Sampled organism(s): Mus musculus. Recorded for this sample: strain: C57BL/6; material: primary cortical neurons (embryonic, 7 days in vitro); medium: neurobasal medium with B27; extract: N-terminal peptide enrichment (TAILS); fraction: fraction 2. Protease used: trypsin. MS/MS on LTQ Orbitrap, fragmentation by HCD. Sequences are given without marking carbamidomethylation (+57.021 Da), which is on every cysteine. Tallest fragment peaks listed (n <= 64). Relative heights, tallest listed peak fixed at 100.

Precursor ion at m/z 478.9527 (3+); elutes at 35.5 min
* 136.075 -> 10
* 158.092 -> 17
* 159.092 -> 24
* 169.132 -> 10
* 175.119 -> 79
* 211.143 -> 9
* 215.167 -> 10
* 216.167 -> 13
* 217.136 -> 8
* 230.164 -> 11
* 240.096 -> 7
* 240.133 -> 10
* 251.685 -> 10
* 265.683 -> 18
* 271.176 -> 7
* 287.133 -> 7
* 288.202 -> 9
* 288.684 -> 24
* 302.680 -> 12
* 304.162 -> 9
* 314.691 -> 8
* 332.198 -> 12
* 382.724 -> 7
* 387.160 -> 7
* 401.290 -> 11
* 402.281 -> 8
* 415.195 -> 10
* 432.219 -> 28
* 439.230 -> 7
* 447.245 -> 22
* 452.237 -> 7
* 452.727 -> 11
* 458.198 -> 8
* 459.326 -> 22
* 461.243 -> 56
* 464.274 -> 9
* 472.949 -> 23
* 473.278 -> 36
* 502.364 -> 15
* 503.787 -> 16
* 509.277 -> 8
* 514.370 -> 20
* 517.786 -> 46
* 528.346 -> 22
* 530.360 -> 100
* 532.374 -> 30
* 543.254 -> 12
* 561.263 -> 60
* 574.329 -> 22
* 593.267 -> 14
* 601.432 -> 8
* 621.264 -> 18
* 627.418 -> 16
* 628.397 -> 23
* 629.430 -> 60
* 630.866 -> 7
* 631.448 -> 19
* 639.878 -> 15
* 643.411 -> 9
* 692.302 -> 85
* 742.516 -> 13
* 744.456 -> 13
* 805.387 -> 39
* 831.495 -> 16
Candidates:
1. RYQK(me2)STELLIR (probable, 85%)
2. other (unlikely, 15%)
Theoretical neutral mass: 1433.8354 Da
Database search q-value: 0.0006
Precursor neutral mass: 1433.836 Da
Residues whose order the peaks leave open: Y2-K4
Assigned peaks: 175.119 (y(1)) | 288.202 (y(2)) | 401.290 (y(3)) | 514.370 (y(4)) | 643.411 (y(5)) | 744.456 (y(6)) | 831.495 (y(7)) | 639.878 (y(10)^2) | 302.680 (b(4)^2) | 461.243 (b(7)^2) | 517.786 (b(8)^2) | 574.329 (b(9)^2) | 630.866 (b(10)^2) | 158.092 (y(1)-17) | 271.176 (y(2)-17) | 452.237 (b(7)-18^2) | 452.727 (b(7)-17^2) | 509.277 (b(8)-17^2) | 472.949 (parent-18^3) | 473.278 (parent-17^3) | 136.075 (immonium Y)